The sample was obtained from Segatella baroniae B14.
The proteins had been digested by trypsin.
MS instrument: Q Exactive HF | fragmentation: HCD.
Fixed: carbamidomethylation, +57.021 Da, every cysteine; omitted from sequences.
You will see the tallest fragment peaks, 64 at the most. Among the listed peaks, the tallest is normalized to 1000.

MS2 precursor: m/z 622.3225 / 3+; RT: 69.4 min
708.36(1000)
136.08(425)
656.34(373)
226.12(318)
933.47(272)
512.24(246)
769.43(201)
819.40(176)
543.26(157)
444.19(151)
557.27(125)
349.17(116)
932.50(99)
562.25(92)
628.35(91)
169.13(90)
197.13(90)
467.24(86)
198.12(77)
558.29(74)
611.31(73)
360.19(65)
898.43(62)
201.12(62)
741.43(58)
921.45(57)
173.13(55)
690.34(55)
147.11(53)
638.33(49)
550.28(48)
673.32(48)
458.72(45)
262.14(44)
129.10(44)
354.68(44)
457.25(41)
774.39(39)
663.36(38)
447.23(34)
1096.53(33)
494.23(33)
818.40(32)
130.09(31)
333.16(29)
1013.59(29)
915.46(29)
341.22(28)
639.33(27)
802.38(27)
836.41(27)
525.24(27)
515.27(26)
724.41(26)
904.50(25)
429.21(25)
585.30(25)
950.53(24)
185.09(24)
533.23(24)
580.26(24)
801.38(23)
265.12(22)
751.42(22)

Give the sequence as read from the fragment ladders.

The neutral mass calculated from the precursor m/z 622.3225 and charge 3+ is 1863.946 Da.

y-ion ladder, read starting at the C-terminus, from H2O plus a proton (19.018):
y1 147.11: +128.09 = K
y2 262.14: +115.03 = D
y3 349.17: +87.03 = S
y4 512.24: +163.07 = Y
y5 611.31: +99.07 = V
y6 708.36: +97.05 = P
y7 836.41: +128.05 = Q
y8 933.47: +97.06 = P
y9 1096.53: +163.06 = Y
What is left from the last y ion to MH+: 768.42 = unidentified residues

The b series is read from the N-terminus and starts from a proton (1.007):
b ion 429.21: +428.20 = unidentified residues
b ion 557.27: +128.06 = Q
b ion 656.34: +99.07 = V
b ion 769.43: +113.09 = L/I
b ion 932.50: +163.07 = Y

Putting the steps together: [428.20]QVLYPQPVYSDK. This is not a full sequence. L stands for leucine or isoleucine, which have the same mass.

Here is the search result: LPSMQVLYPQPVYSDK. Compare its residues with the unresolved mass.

- LPSM: calculated 428.209, observed 428.20
Total: 1863.944 Da calculated, 1863.946 Da from the precursor.

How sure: confident
Assigned peaks:
147.11	y1 +K
262.14	y2 +D
349.17	y3 +S
512.24	y4 +Y
611.31	y5 +V
708.36	y6 +P
354.68	y6++
836.41	y7 +Q
933.47	y8 +P
467.24	y8++
1096.53	y9 +Y
429.21	b4
557.27	b5 +Q
656.34	b6 +V
769.43	b7 +L
932.50	b8 +Y
129.10	y1-H2O
130.09	y1-NH3
494.23	y4-H2O
690.34	y6-H2O
818.40	y7-H2O
458.72	y8-NH3++
638.33	b6-H2O
751.42	b7-H2O
915.46	b8-NH3
628.35	a6
741.43	a7
904.50	a8
169.13	internal PV-CO
185.09	internal PS
197.13	internal PV
198.12	internal PQ-CO
226.12	internal PQ
341.22	internal QVL
360.19	internal PVY
444.19	internal PSMQ
447.23	internal PVYS
543.26	internal PSMQV
562.25	internal PVYSD
136.08	imm Y